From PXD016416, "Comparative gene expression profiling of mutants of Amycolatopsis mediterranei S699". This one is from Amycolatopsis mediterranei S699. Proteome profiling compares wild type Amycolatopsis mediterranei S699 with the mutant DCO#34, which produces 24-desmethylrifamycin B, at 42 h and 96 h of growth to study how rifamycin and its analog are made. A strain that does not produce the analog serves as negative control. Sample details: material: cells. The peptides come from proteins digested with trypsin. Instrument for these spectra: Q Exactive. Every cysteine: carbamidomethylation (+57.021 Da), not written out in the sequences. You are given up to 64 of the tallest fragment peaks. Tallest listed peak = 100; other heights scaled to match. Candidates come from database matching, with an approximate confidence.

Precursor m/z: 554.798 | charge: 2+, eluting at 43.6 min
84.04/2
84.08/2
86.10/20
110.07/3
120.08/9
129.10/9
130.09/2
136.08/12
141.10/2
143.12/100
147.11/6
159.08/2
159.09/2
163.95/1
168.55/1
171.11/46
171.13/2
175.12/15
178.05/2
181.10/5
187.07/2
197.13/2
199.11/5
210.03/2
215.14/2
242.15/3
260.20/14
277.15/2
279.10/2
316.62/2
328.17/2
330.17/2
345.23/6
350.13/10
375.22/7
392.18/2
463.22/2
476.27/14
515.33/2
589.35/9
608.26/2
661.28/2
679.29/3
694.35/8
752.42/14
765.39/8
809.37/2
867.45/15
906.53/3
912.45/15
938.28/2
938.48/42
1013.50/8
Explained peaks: 147.11 y1, 260.20 y2, 375.22 y3, 476.27 y4, 589.35 y5, 752.42 y6, 867.45 y7, 938.48 y8, 171.11 b2, 242.15 b3, 129.10 y1-H2O, 130.09 y1-NH3, 143.12 a2, 159.08 internal AD-CO, 187.07 internal AD, 197.13 internal LT-H2O, 215.14 internal LT, 277.15 internal YL, 279.10 internal DY, 330.17 internal LTD, 350.13 internal ADY, 392.18 internal DYL, 463.22 internal ADYL, 84.08 immonium K-NH3, 86.10 immonium L/I, 136.08 immonium Y
Top candidate: AVADYLTDLK [99%]
Modified residues: none
Calculated monoisotopic mass: 1107.5812 Da
Intensity explained: 74%
Backbone bonds with an ion: 8 of 9
From protein: Peptidase/hydrolase (RAM_25245, A0A9R0NZG3)
Position in protein: 507-516
Species: Amycolatopsis mediterranei
Precursor neutral mass: 1107.581 Da